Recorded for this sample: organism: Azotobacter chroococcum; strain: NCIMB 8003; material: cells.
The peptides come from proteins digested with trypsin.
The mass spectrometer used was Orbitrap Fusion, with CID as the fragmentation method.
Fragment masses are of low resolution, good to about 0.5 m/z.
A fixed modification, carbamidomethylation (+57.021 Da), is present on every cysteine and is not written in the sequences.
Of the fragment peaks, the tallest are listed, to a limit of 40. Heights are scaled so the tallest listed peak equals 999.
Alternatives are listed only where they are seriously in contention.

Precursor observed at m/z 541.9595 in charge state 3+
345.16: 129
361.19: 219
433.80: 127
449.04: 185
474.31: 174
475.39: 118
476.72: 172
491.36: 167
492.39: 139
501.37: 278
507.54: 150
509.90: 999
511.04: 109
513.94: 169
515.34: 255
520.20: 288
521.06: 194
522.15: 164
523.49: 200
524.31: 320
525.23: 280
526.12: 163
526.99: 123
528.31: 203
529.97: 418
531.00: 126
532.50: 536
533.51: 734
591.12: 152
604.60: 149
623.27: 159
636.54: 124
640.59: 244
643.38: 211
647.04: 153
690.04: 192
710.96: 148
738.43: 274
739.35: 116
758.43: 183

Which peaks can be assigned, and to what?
{"501.37": "b8(2+)", "738.43": "y6", "640.59": "b10(2+)", "643.38": "b5", "690.04": "b11(2+)", "758.43": "b6", "491.36": "y8(2+)", "623.27": "y5", "604.60": "y10(2+)", "345.16": "y3", "433.80": "y7(2+)"}

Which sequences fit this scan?
MRELIDKDYDVVK
Probability correct: 99%
Lower-ranked matches: none

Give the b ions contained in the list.
b5, b6, b8, b10 and b11.

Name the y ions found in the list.
y3, y5, y6, y7, y8 and y10.